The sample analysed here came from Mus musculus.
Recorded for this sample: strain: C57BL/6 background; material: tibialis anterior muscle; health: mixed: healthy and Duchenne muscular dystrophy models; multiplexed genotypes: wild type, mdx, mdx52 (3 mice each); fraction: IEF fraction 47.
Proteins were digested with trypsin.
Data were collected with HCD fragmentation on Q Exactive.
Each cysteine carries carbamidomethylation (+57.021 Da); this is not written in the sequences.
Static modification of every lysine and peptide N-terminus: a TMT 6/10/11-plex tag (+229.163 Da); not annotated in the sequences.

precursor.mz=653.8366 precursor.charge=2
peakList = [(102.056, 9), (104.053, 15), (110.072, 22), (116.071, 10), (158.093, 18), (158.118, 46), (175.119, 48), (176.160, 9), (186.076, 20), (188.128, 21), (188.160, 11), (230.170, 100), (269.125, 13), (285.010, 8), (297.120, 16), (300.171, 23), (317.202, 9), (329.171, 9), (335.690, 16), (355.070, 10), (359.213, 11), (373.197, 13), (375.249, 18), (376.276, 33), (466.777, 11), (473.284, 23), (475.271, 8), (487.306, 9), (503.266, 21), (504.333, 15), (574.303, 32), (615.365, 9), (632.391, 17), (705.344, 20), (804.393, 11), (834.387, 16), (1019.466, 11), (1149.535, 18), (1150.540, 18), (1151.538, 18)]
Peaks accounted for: 175.119 -> y1; 473.284 -> y4; 317.202 -> b1; 503.266 -> b3; 574.303 -> b4; 705.344 -> b5; 834.387 -> b6; 1019.466 -> b8; 158.093 -> y1-NH3; 475.271 -> a3; 102.056 -> immonium E; 104.053 -> immonium M; 230.170 -> intact tag
Assignment: SGEAMEQGLR, 0.99
Elemental formula: C50[13C]4H92N15[15N]O19S | Calculated monoisotopic mass: 1305.6550 Da | Error: +2.8 ppm | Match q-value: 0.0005 | Source protein: Uracil phosphoribosyltransferase homolog (Uprt, B1AVZ0) | Measured neutral mass: 1305.659 Da | Residues whose order the peaks leave open: G2-E3, Q7-G8